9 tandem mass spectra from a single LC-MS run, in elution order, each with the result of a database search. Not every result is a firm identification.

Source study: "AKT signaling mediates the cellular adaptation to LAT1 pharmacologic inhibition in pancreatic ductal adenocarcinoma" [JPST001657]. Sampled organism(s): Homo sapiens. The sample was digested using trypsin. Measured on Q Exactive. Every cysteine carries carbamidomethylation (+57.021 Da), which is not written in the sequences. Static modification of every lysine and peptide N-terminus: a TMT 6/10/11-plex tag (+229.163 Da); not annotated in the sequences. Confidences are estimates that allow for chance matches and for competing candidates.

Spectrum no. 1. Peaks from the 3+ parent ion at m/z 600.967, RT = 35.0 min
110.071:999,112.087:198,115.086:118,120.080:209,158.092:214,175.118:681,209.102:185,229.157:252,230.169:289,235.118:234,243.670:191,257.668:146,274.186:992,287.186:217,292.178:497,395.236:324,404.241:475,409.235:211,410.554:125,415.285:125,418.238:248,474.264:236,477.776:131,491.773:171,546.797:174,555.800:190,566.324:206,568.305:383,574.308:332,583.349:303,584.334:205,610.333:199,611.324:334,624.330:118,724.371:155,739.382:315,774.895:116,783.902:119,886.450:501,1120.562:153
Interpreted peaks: imm(H) 110.071; y2 274.186; y1 175.118; y7 886.450; b4-H3PO4²⁺ 292.178; parent-H3PO4³⁺ 568.305; y5 611.324; y6 739.382; b4-H3PO4 583.349; tag ion 230.169; b2²⁺ 229.157; y4 474.264; internal PH 235.118; y1-NH3 158.092; b6-H3PO4²⁺ 409.235; imm(F) 120.080; imm(R-NH3) 112.087; internal HA 209.102; b8-H3PO4²⁺ 546.797; y9 1120.562; b3²⁺ 257.668
Proposed peptide: ARGS(ph)PHFQHAEVR (confidence 0.99)
Monoisotopic mass: 1799.8784 Da; Explained intensity: 67%; Organism: Homo sapiens; Neutral mass: 1799.879 Da

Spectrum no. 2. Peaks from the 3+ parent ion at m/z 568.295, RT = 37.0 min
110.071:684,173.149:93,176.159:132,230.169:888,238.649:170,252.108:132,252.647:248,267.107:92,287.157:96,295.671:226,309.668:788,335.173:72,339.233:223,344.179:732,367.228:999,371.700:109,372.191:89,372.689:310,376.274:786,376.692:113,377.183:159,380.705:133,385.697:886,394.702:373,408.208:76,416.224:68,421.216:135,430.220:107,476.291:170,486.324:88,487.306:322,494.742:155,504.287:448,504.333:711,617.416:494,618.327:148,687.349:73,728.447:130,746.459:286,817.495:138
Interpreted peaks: b1 367.228; tag ion 230.169; b3²⁺ 309.668; y1 376.274; b4-H3PO4²⁺ 344.179; y2 504.333; imm(H) 110.071; y3 617.416; b2 504.287; b5-H3PO4²⁺ 394.702; y2-NH3 487.306; y4 746.459; b2²⁺ 252.647; a1 339.233; a2 476.291; b7-H3PO4²⁺ 494.742; b3 618.327; y5 817.495; internal HN 252.108; y4-H2O 728.447; b6-H3PO4²⁺ 430.220; y2-H2O 486.324; b4-H3PO4 687.349
Proposed peptide: HHNS(ph)TAELQK (confidence 0.95); alternatively HHNST(ph)AELQK (confidence 0.05)
The peaks do not settle the modification site.
Monoisotopic mass: 1701.8605 Da; Explained intensity: 76%; Organism: Homo sapiens; Neutral mass: 1701.863 Da

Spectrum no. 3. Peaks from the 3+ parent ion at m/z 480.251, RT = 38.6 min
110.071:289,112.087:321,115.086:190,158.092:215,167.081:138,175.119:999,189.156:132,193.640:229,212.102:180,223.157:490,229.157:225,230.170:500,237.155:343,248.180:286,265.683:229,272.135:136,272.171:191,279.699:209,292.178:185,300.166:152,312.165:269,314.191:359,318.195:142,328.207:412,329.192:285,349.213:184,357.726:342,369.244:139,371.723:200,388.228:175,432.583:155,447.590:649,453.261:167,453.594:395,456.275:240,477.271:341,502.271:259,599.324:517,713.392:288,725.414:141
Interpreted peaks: y1 175.119; parent-H3PO4³⁺ 447.590; y5 599.324; tag ion 230.170; b4-H3PO4²⁺ 328.207; b2²⁺ 237.155; b7-H3PO4²⁺ 477.271; imm(R-NH3) 112.087; y4 502.271; b2-NH3 456.275; b1²⁺ 193.640; y1-NH3 158.092; b5-H3PO4²⁺ 371.723; internal PN 212.102; y3 388.228; y5²⁺ 300.166; y2-NH3 272.135
Proposed peptide: RSIS(ph)SPNVNR (confidence 0.75); alternatively RSISS(ph)PNVNR (confidence 0.20)
The peaks do not settle the modification site.
Organism: Homo sapiens; Neutral mass: 1437.731 Da

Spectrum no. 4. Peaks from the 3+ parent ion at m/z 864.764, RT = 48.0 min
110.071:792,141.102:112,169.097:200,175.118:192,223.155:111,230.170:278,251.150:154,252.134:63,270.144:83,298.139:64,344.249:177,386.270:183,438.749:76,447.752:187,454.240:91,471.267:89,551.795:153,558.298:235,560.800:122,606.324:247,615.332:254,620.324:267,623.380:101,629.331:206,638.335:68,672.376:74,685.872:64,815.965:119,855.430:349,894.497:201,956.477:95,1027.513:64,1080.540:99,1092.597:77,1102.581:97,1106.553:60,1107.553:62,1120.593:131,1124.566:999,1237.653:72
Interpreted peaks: y11 1124.566; imm(H) 110.071; y8 855.430; tag ion 230.170; y5 558.298; b10-H3PO4²⁺ 629.331; b7-H3PO4 894.497; internal PA 169.097; y1 175.118; b7-H3PO4²⁺ 447.752; b1 386.270; internal HL 251.150; b9-H3PO4 1120.593; b9-H3PO4²⁺ 560.800; internal PA-CO 141.102; internal HL-CO 223.155; b4-H2O 623.380; y9 956.477; y4-NH3 454.240; y4 471.267; internal PAT 270.144; y12 1237.653; b11-H3PO4²⁺ 685.872; internal PAE 298.139; y10 1027.513; internal PAT-H2O 252.134; y11-H2O isotope 1107.553; y11-H2O 1106.553
Proposed peptide: RPASPSS(ph)PEHLPATPAESPAQR (confidence 0.50); alternatively RPAS(ph)PSSPEHLPATPAESPAQR (confidence 0.40); alternatively RPASPS(ph)SPEHLPATPAESPAQR (confidence 0.05)
The peaks do not settle the modification site.
Organism: Homo sapiens; Neutral mass: 2591.270 Da

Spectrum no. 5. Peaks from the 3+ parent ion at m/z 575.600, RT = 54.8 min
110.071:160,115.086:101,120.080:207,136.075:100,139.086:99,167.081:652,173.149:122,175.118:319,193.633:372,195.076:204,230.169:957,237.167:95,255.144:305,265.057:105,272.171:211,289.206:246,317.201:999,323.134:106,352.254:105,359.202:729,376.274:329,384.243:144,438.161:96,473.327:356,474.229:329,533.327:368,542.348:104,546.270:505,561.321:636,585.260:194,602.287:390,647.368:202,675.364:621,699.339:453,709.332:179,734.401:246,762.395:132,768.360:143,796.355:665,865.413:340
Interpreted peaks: b1 317.201; tag ion 230.169; y3 359.202; b3 561.321; b4 675.364; y6 699.339; y5 602.287; a3 533.327; y8-H3PO4 865.413; y4 474.229; y1 175.118; y2-NH3 255.144; a1 289.206; a5 734.401; y2 272.171; imm(F) 120.080; a4 647.368; y5-NH3 585.260; y7-H3PO4 768.360; b5 762.395; internal PS(ph) 265.057
Proposed peptide: SPFNSPS(ph)PQDSPR (confidence 0.98)
Monoisotopic mass: 1723.7770 Da; Explained intensity: 64%; Organism: Homo sapiens; Neutral mass: 1723.778 Da

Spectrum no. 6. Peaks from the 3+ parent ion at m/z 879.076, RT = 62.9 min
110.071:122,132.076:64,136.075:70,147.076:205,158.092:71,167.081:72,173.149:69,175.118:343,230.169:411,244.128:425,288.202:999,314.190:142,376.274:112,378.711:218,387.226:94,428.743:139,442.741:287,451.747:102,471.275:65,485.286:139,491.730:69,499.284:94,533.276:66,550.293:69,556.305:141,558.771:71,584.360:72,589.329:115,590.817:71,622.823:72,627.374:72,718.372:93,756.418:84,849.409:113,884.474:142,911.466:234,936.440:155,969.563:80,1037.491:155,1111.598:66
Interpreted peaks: y2 288.202; tag ion 230.169; y1 175.118; b6-H3PO4²⁺ 442.741; b5-H3PO4²⁺ 378.711; y8 936.440; y9 1037.491; b4-H3PO4²⁺ 314.190; b6-H3PO4 884.474; b8-H3PO4²⁺ 556.305; y5 589.329; y7 849.409; b7-H3PO4²⁺ 499.284; y6 718.372; b5-H3PO4 756.418; b4-H3PO4 627.374; y1-NH3 158.092; b6²⁺ 491.730; b8-H3PO4 1111.598
Proposed peptide: RTAS(ph)EQINCTQTSMEVSDLR (confidence 0.80); alternatively RT(ph)ASEQINCTQTSMEVSDLR (confidence 0.15)
The peaks do not settle the modification site.
Organism: Homo sapiens; Neutral mass: 2634.206 Da

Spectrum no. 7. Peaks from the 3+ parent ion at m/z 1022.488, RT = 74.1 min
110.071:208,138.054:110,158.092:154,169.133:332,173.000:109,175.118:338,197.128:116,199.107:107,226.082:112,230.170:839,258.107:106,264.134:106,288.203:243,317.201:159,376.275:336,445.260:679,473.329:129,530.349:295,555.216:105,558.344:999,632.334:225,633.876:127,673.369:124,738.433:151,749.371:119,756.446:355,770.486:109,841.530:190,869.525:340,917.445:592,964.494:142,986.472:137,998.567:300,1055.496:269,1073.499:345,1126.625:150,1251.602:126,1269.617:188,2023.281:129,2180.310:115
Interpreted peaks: b3 558.344; tag ion 230.170; b2 445.260; y8 917.445; b5 756.446; y10-H3PO4 1073.499; b6 869.525; y1 175.118; internal PV-CO 169.133; b7 998.567; a3 530.349; y2 288.203; y5 632.334; a6 841.530; y12-H3PO4 1269.617; b1 317.201; y1-NH3 158.092; b5-H2O 738.433; b8 1126.625; y9-H3PO4 986.472; internal PV 197.128; internal PT 199.107; internal EQ 258.107
Proposed peptide: SQLPTLEQDGGTQNPVSS(ph)PGMSQELR (confidence 0.98)
Monoisotopic mass: 3064.4375 Da; Explained intensity: 75%; Organism: Homo sapiens; Neutral mass: 3064.442 Da

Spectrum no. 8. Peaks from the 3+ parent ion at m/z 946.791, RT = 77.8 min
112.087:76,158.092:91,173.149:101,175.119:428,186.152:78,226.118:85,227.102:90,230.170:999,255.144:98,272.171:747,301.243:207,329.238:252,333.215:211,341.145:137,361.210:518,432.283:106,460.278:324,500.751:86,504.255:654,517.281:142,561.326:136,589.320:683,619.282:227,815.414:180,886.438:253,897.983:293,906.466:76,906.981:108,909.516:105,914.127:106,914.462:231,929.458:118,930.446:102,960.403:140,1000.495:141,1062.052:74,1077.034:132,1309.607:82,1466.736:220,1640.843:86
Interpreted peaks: tag ion 230.170; y2 272.171; b3 589.320; y4-H3PO4 504.255; b1 361.210; y1 175.119; b2 460.278; parent-H3PO4³⁺ isotope 914.462; y5-H3PO4 619.282; a1 333.215; b5 815.414; b7 1000.495; y8-H3PO4 960.403; internal PEN 341.145; a3 561.326; b6 929.458; a2 432.283; parent-H3PO4³⁺ 914.127; y2-NH3 255.144; y1-NH3 158.092; internal EP 227.102; y16-H3PO4²⁺ 906.466; imm(R-NH3) 112.087
Proposed peptide: MVEPENAVTITPLRPEDDYS(ph)PR (confidence 0.99)
Monoisotopic mass: 2837.3510 Da; Explained intensity: 73%; Organism: Homo sapiens; Neutral mass: 2837.351 Da

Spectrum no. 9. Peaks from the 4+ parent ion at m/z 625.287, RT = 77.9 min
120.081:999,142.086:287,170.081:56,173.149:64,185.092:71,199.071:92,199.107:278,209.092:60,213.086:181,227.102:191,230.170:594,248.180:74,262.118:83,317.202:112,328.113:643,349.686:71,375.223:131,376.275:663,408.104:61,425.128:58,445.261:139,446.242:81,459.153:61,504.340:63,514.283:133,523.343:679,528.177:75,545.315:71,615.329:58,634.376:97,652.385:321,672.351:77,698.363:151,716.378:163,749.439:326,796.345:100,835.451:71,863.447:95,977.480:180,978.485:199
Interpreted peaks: imm(F) 120.081; y2 523.343; y1 376.275; internal PDD 328.113; tag ion 230.170; y4 749.439; y3 652.385; internal EP-CO 199.107; b7-H3PO4 isotope 978.485; internal EP 227.102; internal PD 213.086; b7-H3PO4 977.480; b5-H3PO4 716.378; b2 445.261; b3-H3PO4 514.283; y4²⁺ 375.223; b1 317.202; b5-H2O 796.345; y3-H2O 634.376; b6-H3PO4 863.447; internal FN 262.118; internal PD-CO 185.092; internal PDDM 459.153; internal EP-H2O 209.092; b4-H3PO4 615.329
Proposed peptide: SQS(ph)TTFNPDDMSEPEFK (confidence 0.85); alternatively SQST(ph)TFNPDDMSEPEFK (confidence 0.10)
The peaks do not settle the modification site.
Monoisotopic mass: 2497.1126 Da; Explained intensity: 83%; Organism: Homo sapiens; Neutral mass: 2497.119 Da